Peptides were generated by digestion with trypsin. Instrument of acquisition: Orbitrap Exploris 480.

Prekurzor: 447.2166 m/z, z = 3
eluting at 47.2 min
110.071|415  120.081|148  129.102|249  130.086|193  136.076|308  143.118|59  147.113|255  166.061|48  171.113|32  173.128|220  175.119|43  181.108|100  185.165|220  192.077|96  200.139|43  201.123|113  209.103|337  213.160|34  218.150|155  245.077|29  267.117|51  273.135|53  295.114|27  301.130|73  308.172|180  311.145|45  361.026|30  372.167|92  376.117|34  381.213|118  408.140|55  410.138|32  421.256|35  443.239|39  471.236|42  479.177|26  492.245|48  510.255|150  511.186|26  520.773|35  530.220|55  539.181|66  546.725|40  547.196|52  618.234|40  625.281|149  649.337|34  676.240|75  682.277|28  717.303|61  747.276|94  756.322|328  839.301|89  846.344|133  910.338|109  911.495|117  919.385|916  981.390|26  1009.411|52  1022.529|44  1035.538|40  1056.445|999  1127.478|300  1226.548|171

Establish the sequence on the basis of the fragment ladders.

Taking the precursor at m/z 447.2166 with its charge of 3+, we get a neutral mass of 1338.628 Da.

y ladder as read from the C-terminus, with water plus a proton (19.018) as the base:
y1 147.113: +128.095 = K
y2 218.150: +71.037 = A
y3 381.213: +163.063 = Y
y4 510.255: +129.042 = E
y5 625.281: +115.026 = D
y6 756.322: +131.041 = M
y7 919.385: +163.063 = Y
y8 1056.445: +137.060 = H
y9 1127.478: +71.033 = A
y10 1226.548: +99.070 = V
What is left from the last y ion to MH+: 113.09 = L/I

b series, N-terminal residue first, counted from a proton (1.007):
b2 213.160: +212.153 = a mass that would fit L/I + V
b4 421.256: +208.096 = a mass that would fit A + H

It matches IVAHYMDEYAK, which is 1338.628 Da by calculation. The mass differences alone cannot distinguish L from I.

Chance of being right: 99%
Assignments: imm. H 110.071 | y1-18 129.102 | y1-17 130.086 | imm. Y 136.076 | int. VA-28 143.118 | y1 147.113 | int. VA 171.113 | int. AH-28 181.108 | a2 185.165 | y2-18 200.139 | y2-17 201.123 | int. AH 209.103 | b2 213.160 | y2 218.150 | int. DE 245.077 | int. YM-28 267.117 | int. HY-28 273.135 | int. YM 295.114 | int. HY 301.130 | int. VAH 308.172 | int. AHY 372.167 | int. MDE 376.117 | y3 381.213 | int. DEY 408.140 | int. YMD 410.138 | b4 421.256 | int. VAHY 471.236 | int. DEYA 479.177 | y4-18 492.245 | y4 510.255 | int. YMDE 539.181 | int. HYMD 547.196 | y5 625.281 | y6 756.322 | y7 919.385 | y8 1056.445 | y9 1127.478 | y10 1226.548